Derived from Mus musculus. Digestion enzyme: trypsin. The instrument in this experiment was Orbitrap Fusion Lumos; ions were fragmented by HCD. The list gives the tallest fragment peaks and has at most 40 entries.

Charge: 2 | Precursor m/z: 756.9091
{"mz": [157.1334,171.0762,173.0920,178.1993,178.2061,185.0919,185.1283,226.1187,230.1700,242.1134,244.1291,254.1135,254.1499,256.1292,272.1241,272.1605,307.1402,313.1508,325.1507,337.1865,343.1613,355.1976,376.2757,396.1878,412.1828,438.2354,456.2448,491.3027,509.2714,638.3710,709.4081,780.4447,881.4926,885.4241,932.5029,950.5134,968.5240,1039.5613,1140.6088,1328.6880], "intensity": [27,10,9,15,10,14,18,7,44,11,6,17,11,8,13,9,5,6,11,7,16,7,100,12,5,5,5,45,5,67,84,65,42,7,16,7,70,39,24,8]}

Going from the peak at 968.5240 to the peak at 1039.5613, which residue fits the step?
That is a gap of 71.0373, so it matches alanine (A) (residue mass 71.0371).

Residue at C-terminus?
Lysine, i.e. K.

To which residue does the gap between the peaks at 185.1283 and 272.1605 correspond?
Spacing 87.0322 -> serine (S), residue mass 87.0320.

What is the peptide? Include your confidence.
ALSTTASTAAFDK[+229.1629] - very strong

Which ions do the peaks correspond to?
376.28 = y1 | 709.41 = y4 | 968.52 = y7 | 638.37 = y3 | 780.44 = y5 | 491.30 = y2 | 230.17 = cleaved tag | 881.49 = y6 | 1039.56 = y8 | 157.13 = a2 | 1140.61 = y9 | 185.13 = b2 | 254.15 = b3-18 | 173.09 = int. TA | 272.16 = b3 | 1328.69 = y11 | 226.12 = int. TAA-18 | 355.20 = b4-18 | 950.51 = y7-18 | 244.13 = int. TAA | 456.24 = b5-18

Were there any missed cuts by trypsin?
There are none.